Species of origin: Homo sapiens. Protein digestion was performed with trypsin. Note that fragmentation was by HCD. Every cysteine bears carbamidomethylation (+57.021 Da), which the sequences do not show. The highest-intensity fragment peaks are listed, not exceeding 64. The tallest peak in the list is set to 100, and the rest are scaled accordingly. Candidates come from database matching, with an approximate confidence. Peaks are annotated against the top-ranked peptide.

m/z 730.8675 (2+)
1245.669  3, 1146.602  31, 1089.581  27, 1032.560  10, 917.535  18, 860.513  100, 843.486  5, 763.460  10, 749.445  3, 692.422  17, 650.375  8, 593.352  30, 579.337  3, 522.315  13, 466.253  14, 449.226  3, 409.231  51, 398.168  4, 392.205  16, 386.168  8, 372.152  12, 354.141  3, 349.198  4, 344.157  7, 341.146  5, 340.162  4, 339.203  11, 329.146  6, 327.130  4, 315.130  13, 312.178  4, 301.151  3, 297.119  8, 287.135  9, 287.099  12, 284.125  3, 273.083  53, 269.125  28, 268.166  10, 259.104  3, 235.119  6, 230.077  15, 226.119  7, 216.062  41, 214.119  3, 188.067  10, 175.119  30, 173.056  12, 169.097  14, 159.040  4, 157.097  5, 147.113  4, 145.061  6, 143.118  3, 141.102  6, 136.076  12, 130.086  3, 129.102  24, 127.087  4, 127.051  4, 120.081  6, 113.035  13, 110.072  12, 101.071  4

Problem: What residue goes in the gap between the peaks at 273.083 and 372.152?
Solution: The two peaks differ by 99.069; this matches valine (V), residue mass 99.068.

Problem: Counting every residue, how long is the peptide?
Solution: The peptide has 15 residues.

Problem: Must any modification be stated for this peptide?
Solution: Reportable modification: yes; carbamylation on the N-terminus.

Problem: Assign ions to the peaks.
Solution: y1 +R 175.119 | y2 +H 312.178 | y3 +P 409.231 | y4 +L 522.315 | y5 +A 593.352 | y6 +V 692.422 | y7 +A 763.460 | y8 +P 860.513 | y10 +GD 1032.560 | y11 +G 1089.581 | y13 +GV 1245.669 | b2 +(carb)-GD 216.062 | b3 +G 273.083 | b4 +V 372.152 | y3-NH3 392.205 | y8-NH3 843.486 | b4-H2O 354.141 | a2 188.067 | a4 344.157 | internal-GV-CO 129.102 | internal-PA-CO 141.102 | internal-DG-CO 145.061 | internal-GV 157.097 | internal-PA 169.097 | internal-DG 173.056 | internal-GVG 214.119 | internal-GGD 230.077 | internal-PH 235.119 | internal-PAV 268.166 | internal-DPA 284.125 | internal-GGDP 327.130 | internal-DGVG 329.146 | internal-PAVA 339.203 | internal-GDPA 341.146 | immonium H 110.072

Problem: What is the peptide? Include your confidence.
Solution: (carb)-GDGVGGDPAVALPHR
Assignment confidence: very high

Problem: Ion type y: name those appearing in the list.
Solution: y1, y2, y3, y4, y5, y6, y7, y8, y10, y11 and y13.

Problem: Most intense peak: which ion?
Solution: m/z 860.513 represents y8, namely the last 8 residues (PAVALPHR), charge 1+.